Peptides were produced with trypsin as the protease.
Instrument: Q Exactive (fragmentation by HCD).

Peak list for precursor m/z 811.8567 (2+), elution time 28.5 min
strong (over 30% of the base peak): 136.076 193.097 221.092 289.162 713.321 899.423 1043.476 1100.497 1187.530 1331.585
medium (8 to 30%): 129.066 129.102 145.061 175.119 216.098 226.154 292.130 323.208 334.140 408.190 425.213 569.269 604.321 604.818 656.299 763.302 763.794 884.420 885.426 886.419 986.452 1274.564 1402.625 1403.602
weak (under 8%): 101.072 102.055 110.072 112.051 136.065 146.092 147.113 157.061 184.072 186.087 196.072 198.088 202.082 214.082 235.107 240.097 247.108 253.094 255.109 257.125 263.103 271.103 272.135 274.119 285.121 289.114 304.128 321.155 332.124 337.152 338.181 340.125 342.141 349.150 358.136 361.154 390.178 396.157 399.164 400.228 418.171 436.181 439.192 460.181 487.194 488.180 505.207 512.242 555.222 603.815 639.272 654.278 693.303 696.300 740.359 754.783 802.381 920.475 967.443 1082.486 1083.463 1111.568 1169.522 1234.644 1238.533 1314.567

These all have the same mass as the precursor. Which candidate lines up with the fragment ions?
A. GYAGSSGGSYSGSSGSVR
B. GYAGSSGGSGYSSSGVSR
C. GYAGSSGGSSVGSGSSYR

The answer is C. b and y ion matches: 13 for A, 13 for B and 19 for C.

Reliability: 99%
What each peak is: 713.321 (y7), 193.097 (a2), 221.092 (b2), 1100.497 (y12), 1187.530 (y13), 136.076 (immonium Y), 899.423 (y9), 1331.585 (y15), 1043.476 (y11), 986.452 (y10), 1274.564 (y14), 175.119 (y1), 569.269 (y5), 656.299 (y6), 292.130 (b3), 408.190 (y3-NH3), 1402.625 (y16), 216.098 (int. AGS), 129.066 (int. AG), 425.213 (y3), 145.061 (int. GS), 349.150 (b4), 235.107 (int. YA), 321.155 (y2-NH3), 436.181 (b5), 101.072 (int. AG-CO), 338.181 (y2), 512.242 (y4), 1169.522 (y13-H2O), 696.300 (y7-NH3), 289.114 (int. GSSG), 418.171 (b5-H2O), 1082.486 (y12-H2O), 505.207 (b6-H2O), 202.082 (int. SGG), 639.272 (y6-NH3), 1083.463 (y12-NH3), 1314.567 (y15-NH3), 274.119 (b3-H2O), 184.072 (int. SGG-H2O), 693.303 (y16-NH3^2), 198.088 (int. AGS-H2O)